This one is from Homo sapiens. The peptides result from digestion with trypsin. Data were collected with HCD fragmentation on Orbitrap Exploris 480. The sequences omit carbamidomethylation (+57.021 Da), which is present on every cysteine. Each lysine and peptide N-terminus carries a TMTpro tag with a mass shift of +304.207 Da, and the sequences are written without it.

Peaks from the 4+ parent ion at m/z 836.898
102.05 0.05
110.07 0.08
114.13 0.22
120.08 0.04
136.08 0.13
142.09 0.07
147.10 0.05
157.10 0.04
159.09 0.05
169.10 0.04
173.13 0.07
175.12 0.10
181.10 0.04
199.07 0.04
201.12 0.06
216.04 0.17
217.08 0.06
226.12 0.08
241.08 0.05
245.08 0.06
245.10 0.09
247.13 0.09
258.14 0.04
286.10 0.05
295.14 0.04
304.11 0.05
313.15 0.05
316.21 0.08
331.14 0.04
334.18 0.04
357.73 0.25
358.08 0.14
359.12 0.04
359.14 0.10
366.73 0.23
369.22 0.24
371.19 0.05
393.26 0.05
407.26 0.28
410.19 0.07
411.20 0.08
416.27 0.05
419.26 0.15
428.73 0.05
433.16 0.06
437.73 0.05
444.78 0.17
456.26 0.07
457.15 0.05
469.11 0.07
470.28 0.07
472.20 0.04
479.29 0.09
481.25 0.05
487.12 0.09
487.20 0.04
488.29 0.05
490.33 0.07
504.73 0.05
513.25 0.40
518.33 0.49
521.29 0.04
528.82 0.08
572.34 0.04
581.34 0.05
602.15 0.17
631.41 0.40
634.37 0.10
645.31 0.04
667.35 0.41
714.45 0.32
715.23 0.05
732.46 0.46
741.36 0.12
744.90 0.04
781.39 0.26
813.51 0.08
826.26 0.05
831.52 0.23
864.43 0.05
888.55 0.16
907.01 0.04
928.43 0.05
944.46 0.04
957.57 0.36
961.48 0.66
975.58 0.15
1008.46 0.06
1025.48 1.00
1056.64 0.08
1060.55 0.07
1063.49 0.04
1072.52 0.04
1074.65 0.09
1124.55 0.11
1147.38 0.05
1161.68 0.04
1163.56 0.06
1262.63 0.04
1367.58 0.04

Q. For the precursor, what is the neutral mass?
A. Computed: 3343.563 Da. Method: (m/z − 1.00728) × 4.

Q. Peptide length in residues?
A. Residue count: 27.

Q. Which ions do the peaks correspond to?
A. {"102.05": "Imm-E", "136.08": "Imm-Y", "157.10": "int(VG)", "173.13": "int(TV-CO)", "175.12": "y1", "199.07": "int(SE-H2O)", "201.12": "int(TV)", "216.04": "Imm-Y(ph)", "217.08": "int(SE)", "245.08": "int(DE)", "245.10": "int(PM(ox))", "258.14": "int(TVG)", "286.10": "int(SSE-H2O)", "304.11": "int(SSE)", "334.18": "y6²⁺", "358.08": "int(NY(ph))", "359.12": "int(DEN)", "359.14": "int(PM(ox)N)", "369.22": "y3", "419.26": "b1", "433.16": "int(SSEE)", "456.26": "y4", "457.15": "int(NY(ph)V)", "469.11": "int(ENY(ph)-H2O)", "472.20": "int(LDEN)", "481.25": "y9-CH4SO²⁺", "487.12": "int(ENY(ph))", "487.20": "int(EELD)", "490.33": "a2", "504.73": "y9-NH3²⁺", "513.25": "y9²⁺", "518.33": "b2", "602.15": "int(DENY(ph))", "631.41": "b3", "667.35": "y6", "714.45": "b4-H2O", "732.46": "b4", "781.39": "y7", "813.51": "b5-H2O", "831.52": "b5", "864.43": "y8-CH4SO", "888.55": "b6", "928.43": "y8", "957.57": "b7-H2O", "961.48": "y9-CH4SO", "975.58": "b7", "1008.46": "y9-NH3", "1025.48": "y9", "1056.64": "b8-H2O", "1060.55": "y10-CH4SO", "1074.65": "b8", "1124.55": "y10", "1161.68": "b9", "1367.58": "y11"}

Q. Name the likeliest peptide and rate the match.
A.
1. NVLTVGSVSSEELDENY(ph)VPM(ox)NPNSPPR	0.95

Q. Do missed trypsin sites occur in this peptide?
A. No, none.

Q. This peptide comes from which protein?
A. GRB2-associated-binding protein 1 (GAB1, Q13480), residues 431 to 457.